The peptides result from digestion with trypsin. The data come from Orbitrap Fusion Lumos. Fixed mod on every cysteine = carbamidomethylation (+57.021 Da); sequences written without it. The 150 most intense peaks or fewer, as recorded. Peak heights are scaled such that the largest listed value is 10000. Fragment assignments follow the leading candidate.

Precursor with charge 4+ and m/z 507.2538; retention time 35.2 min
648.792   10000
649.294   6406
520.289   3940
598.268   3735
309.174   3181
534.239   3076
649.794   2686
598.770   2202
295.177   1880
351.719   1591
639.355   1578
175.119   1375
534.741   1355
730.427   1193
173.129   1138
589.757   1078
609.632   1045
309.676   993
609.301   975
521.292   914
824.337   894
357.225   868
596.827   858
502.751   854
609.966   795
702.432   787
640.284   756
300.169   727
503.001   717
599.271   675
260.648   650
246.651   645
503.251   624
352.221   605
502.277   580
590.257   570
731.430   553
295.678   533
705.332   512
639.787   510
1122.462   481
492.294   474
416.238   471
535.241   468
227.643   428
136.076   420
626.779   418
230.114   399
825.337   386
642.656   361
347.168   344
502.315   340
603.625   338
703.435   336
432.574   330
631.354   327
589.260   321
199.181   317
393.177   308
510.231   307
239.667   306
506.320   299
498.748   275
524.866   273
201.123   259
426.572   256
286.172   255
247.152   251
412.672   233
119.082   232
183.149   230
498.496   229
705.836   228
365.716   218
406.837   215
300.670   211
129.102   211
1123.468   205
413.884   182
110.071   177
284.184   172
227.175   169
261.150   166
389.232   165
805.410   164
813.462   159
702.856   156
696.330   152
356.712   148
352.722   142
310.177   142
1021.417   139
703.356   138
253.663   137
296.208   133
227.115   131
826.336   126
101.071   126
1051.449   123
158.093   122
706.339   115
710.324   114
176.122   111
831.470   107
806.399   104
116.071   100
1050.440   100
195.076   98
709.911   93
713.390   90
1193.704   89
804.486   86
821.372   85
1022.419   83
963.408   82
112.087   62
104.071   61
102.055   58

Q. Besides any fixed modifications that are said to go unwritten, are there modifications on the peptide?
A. None to report.

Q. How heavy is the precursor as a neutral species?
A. Result 2024.986 Da; calc: (m/z − 1.00728) × 4.

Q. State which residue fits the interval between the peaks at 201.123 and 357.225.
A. Observed difference: 156.102. Matching residue: arginine (R). Residue mass: 156.101.

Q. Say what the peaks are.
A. y1 +R at 175.119 | y3 +GD at 347.168 | y4 +Y at 510.231 | y7 +PGC at 824.337 | y7^2 at 412.672 | y9^2 +SR at 534.239 | y10^2 +Q at 598.268 | y11^2 +T at 648.792 | y12^2 +I at 705.332 | y15^3 +RYP at 609.301 | b2 +TV at 201.123 | b3 +R at 357.225 | b4 +Y at 520.289 | b4^2 at 260.648 | b5^2 +P at 309.174 | b6 +I at 730.427 | b6^2 at 365.716 | b7 +T at 831.470 | b7^2 at 416.238 | y1-17 at 158.093 | y8-17 at 963.408 | y9-17 at 1050.440 | y10-18^2 at 589.260 | y10-17^2 at 589.757 | y11-18^2 at 639.787 | y11-17^2 at 640.284 | y12-18^2 at 696.330 | b4-18 at 502.277 | b5-18^2 at 300.169 | b6-18^2 at 356.712 | b7-18 at 813.462 | a2 at 173.129 | a4 at 492.294 | a6 at 702.432 | parent-18^4 at 502.751 | parent-17^4 at 503.001 | internal TQ at 230.114 | imm Q at 101.071 | imm R-17 at 112.087 | imm Y at 136.076 | y1 iso1 at 176.122 | b4^2 iso1 at 261.150 | b5-18^2 iso1 at 300.670 | b5^2 iso1 at 309.676 | b5^2 iso2 at 310.177 | parent-17^4 iso1 at 503.251 | b4 iso1 at 521.292 | y9^2 iso1 at 534.741 | y9^2 iso2 at 535.241 | y10-17^2 iso1 at 590.257 | y10^2 iso1 at 598.770 | y10^2 iso2 at 599.271 | y15^3 iso1 at 609.632 | y15^3 iso2 at 609.966 | y11^2 iso1 at 649.294 | y11^2 iso2 at 649.794 | a6 iso1 at 703.435 | y12^2 iso1 at 705.836 | y12^2 iso2 at 706.339 | b6 iso1 at 731.430 | y7 iso1 at 825.337 | y7 iso2 at 826.336 | y9-17 iso1 at 1051.449

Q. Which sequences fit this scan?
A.
1. TVRYPITQSRPGCYGDR, probability 99%

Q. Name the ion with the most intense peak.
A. Ion: y11^2. m/z: 648.792. Corresponds to the last 11 residues (TQSRPGCYGDR), charge 2+.

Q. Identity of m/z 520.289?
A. The ion at m/z 520.289 is b4, corresponding to the first 4 residues (TVRY), charge 1+.

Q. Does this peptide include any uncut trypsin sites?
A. 1, on the C-terminal side of R3.